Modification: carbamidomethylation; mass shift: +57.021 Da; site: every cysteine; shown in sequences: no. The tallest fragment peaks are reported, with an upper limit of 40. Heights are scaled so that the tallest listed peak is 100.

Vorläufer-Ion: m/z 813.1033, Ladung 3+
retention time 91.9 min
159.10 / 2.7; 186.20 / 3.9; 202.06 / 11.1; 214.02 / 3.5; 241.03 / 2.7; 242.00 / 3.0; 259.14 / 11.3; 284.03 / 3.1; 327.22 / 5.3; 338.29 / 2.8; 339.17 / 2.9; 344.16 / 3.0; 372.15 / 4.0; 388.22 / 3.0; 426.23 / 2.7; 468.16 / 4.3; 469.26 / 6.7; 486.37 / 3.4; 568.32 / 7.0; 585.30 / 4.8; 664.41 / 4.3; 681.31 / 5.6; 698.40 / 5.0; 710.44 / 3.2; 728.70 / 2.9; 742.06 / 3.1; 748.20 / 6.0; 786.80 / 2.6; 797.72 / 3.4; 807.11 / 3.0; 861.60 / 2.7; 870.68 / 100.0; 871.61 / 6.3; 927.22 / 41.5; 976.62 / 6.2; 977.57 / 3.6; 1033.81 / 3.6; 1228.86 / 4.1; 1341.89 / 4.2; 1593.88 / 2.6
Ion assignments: 159.10 -> y3^2 +AVK; 388.22 -> y4 +A; 1341.89 -> y13; 870.68 -> y17^2; 927.22 -> y18^2 +I; 976.62 -> y19^2 +V; 1033.81 -> y20^2 +N; 202.06 -> b2 +NS; 259.14 -> b3 +G; 372.15 -> b4 +L; 585.30 -> b6 +NV; 698.40 -> b7 +I; 710.44 -> y7-18; 861.60 -> y17-18^2; 241.03 -> b3-18; 242.00 -> b3-17; 468.16 -> b5-18; 568.32 -> b6-17; 681.31 -> b7-17; 344.16 -> a4; 807.11 -> prec-18^3
Leading candidate: NSGLNVIPADDLDDAAQKIVAAVK
Estimated confidence: secure, 99%
PTMs: none; Molecular formula: C105H177N29O37; Share of listed intensity explained: 76%; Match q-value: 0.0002; Source protein: Succinate--CoA ligase [ADP-forming] subunit beta (sucC, A0A1S1P7B2); Taxon: Methylorubrum extorquens; Measured neutral mass: 2436.288 Da; Order taken from the database: N1-S2, P8-D11, L12-V20, A22-K24

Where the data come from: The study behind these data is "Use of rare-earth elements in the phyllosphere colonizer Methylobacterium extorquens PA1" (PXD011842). The sample was obtained from Methylorubrum extorquens PA1. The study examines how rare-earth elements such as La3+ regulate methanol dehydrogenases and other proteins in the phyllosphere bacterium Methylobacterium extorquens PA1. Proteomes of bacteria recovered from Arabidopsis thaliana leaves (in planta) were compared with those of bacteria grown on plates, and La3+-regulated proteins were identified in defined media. Sample conditions: strain: PA1; material: bacterial cells. The digesting enzyme was trypsin. Instrument and fragmentation method: Orbitrap Fusion, HCD. MS2 resolution: low (0.5 m/z tolerance).